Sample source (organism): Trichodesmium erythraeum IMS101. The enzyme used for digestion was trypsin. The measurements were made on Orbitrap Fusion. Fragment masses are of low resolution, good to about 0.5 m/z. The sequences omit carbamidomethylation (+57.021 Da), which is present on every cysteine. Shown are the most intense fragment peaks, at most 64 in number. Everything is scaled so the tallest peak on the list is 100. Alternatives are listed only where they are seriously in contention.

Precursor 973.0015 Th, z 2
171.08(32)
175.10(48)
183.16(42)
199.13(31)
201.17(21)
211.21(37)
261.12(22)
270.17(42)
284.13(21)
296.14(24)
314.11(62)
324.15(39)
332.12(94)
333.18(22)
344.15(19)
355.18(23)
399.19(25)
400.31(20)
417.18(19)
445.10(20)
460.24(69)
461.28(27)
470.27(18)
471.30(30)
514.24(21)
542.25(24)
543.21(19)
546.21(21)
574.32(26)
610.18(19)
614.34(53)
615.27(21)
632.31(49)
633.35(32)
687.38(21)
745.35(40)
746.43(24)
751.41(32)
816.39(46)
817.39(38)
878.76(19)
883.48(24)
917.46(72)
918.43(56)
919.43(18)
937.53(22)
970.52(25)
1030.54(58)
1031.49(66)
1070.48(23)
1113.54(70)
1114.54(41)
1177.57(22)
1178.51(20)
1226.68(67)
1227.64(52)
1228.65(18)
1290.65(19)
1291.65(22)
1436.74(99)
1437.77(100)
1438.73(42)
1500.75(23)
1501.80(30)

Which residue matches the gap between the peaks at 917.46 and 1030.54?
The gap amounts to 113.08; the matching residue is leucine or isoleucine (L/I) at residue mass 113.08.

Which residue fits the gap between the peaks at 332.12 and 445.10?
The spacing of 112.98 matches leucine or isoleucine (L/I), whose residue mass is 113.08.

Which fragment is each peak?
m/z 175.10: y_1
m/z 460.24: y_4
m/z 632.31: y_6
m/z 745.35: y_7
m/z 816.39: y_8
m/z 917.46: y_9
m/z 1030.54: y_10
m/z 1177.57: y_11
m/z 1290.65: y_12
m/z 1500.75: y_14
m/z 332.12: b_3
m/z 445.10: b_4
m/z 542.25: b_5
m/z 344.15: y_3-NH3
m/z 199.13: b_2-H2O
m/z 314.11: b_3-H2O
m/z 417.18: a_4
m/z 514.24: a_5
m/z 461.28: y_4 isotope
m/z 746.43: y_7 isotope
m/z 1178.51: y_11 isotope

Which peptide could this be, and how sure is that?
ESDIPIIM(ox)LTALGDVADR (0.99)

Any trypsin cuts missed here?
Missed cleavages: none.

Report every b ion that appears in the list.
b3, b4 and b5.